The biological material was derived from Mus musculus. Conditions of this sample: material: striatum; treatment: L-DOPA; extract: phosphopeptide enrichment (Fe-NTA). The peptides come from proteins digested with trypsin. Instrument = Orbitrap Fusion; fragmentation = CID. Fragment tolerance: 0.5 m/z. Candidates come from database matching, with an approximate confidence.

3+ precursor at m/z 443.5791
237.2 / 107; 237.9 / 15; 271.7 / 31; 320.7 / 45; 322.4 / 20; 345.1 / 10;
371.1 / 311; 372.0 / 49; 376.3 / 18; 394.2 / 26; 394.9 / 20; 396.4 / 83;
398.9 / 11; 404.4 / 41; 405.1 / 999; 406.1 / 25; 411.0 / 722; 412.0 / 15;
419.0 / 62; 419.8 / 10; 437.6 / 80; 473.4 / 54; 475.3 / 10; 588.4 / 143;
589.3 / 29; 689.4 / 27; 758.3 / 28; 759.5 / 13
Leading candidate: [TMT6plex]-SSAITS[Phospho]PK[TMT6plex]
Estimated confidence: 99%
Modifications: a TMT 6/10/11-plex tag on the N-terminus, phosphorylation on S6 and a TMT 6/10/11-plex tag on K8
Formula: C49[13C]8H100N11[15N]2O20P
Monoisotopic mass: 1327.7154 Da
Explained intensity: 53%
Cleavages seen: 5 of 7
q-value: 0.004
Protein match: Calcium/calmodulin-dependent protein kinase type II subunit beta (Camk2b, P28652)
Residues: 362-369
Protein's organism: Mus musculus
Residues whose order the peaks leave open: S1-S2, P7-K8
Assignments:
- 237.2: y2^2
- 271.7: y3-H3PO4^2
- 320.7: y3^2
- 371.1: y4^2
- 404.4: b2
- 411.0: precursor-H3PO4^3
- 437.6: precursor-H2O^3
- 473.4: y2
- 475.3: b3
- 588.4: b4
- 589.3: b4 isotope
- 689.4: b5